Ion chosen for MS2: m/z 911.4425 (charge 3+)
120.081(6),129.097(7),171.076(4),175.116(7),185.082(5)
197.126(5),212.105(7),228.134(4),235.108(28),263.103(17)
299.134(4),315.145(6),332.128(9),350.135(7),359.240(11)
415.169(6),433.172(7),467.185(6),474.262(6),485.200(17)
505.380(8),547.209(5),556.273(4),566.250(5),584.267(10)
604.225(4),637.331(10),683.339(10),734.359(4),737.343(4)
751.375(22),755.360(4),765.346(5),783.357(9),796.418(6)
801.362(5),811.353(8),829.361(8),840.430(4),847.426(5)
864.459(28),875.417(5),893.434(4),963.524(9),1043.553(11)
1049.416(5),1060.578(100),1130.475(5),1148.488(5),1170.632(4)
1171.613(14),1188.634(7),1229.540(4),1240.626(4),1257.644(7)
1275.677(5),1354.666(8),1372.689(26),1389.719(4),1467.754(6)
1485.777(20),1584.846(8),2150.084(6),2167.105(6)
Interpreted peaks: 120.081 immonium F, 212.105 internal-NP, 228.134 internal-LN, 235.108 a2, 263.103 b2, 299.134 internal-PNS, 332.128 b3-H2O, 350.135 b3, 359.240 y3, 433.172 b4-H2O, 474.262 y4, 485.200 internal-PNSAD, 547.209 b5-H2O, 584.267 internal-PNSADV, 637.331 y5, 751.375 y6, 847.426 y7-NH3, 864.459 y7, 963.524 y8, 1043.553 y9-NH3, 1049.416 b10, 1060.578 y9, 1130.475 b11-H2O, 1148.488 b11, 1170.632 y10-H2O, 1171.613 y10-NH3, 1188.634 y10, 1229.540 b12-H2O, 1275.677 y11, 1354.666 y12-H2O, 1372.689 y12, 1467.754 y13-H2O, 1485.777 y13, 1584.846 y14, 2150.084 y20-H2O
Top candidate: DFSTNPNSADVVLN[Ammonia-loss]SQPVLNYDALR (75%); other (25%)

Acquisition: The peptides result from digestion with trypsin.